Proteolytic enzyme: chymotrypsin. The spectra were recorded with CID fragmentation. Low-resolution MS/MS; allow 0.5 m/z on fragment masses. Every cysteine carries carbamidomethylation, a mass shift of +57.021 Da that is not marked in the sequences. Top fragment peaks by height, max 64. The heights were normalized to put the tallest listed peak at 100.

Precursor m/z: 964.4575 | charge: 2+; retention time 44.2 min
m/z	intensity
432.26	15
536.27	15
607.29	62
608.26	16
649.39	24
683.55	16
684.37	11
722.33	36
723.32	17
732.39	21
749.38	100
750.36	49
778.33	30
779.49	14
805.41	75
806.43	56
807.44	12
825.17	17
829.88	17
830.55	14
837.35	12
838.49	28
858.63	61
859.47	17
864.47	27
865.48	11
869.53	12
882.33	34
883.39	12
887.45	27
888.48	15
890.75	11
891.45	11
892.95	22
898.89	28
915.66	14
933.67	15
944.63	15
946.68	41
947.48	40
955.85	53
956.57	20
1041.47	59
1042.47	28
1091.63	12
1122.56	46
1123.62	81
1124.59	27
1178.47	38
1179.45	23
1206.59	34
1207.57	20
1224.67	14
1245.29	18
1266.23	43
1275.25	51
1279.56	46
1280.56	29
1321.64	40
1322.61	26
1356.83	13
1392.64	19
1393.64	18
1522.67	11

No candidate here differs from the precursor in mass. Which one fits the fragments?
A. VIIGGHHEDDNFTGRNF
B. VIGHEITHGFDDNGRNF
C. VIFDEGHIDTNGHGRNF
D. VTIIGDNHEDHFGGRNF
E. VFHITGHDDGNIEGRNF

B, which is VIGHEITHGFDDNGRNF. Matching b and y ions: 4 for A, 19 for B, 4 for C, 6 for D and 2 for E.

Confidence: 99%
Fragment matches:
- y5, 607.29
- y15++, 858.63
- y9, 1041.47
- parent-H2O++, 955.85
- y11, 1279.56
- b12, 1321.64
- y10, 1178.47
- y6, 722.33
- b11, 1206.59
- y11 isotope, 1280.56
- y9 isotope, 1042.47
- b8, 887.45
- b12 isotope, 1322.61
- b6, 649.39
- y10 isotope, 1179.45
- b7-H2O, 732.39
- b11 isotope, 1207.57
- y12, 1392.64
- y12 isotope, 1393.64
- y14++, 829.88
- y6 isotope, 723.32
- y5 isotope, 608.26
- b8 isotope, 888.48
- b5, 536.27
- b9, 944.63
- y7, 837.35
- b10, 1091.63
- b8-H2O, 869.53